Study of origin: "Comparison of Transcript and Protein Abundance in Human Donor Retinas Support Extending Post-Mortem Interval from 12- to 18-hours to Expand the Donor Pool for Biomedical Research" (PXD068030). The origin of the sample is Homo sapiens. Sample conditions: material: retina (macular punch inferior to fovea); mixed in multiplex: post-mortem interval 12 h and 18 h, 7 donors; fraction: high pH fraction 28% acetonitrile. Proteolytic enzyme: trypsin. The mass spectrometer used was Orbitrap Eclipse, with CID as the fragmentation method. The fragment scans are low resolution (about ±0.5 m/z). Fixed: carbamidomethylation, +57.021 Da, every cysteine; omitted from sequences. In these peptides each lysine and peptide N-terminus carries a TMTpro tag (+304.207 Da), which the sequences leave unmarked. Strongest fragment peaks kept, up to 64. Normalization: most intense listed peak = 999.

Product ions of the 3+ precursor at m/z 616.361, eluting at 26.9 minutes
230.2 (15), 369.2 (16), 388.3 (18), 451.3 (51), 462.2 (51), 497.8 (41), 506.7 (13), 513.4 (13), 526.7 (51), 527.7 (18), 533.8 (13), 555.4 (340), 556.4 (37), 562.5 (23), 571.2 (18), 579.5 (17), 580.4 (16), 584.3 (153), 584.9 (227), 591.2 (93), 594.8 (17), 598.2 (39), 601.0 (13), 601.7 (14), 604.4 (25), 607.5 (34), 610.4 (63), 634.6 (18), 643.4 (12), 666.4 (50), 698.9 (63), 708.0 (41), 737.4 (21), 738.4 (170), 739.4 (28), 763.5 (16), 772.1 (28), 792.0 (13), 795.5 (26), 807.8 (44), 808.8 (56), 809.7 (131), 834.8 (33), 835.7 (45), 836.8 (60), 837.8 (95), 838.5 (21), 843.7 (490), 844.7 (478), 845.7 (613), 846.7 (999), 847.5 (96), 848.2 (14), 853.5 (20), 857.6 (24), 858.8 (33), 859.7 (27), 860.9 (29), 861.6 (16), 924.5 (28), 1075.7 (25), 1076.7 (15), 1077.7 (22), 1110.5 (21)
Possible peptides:
1. KGEEESQK, high, 90%
Mods: only the fixed ones | Molecular formula: C61[13C]21H138N14[15N]6O26 | Explained intensity: 13% | Bonds covered: 5 of 7 | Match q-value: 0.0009 | Protein match: Arrestin-C (ARR3, P36575) | Position in protein: 371-378 | Order not shown by the fragments: G2-E3, S6-Q7
Ion assignments: 555.4 is y7++ | 591.2 is b5++ | 698.9 is b7++ | 451.3 is y1 | 666.4 is y3 | 924.5 is y5 | 795.5 is y4 | 1110.5 is y7 | 737.4 is b1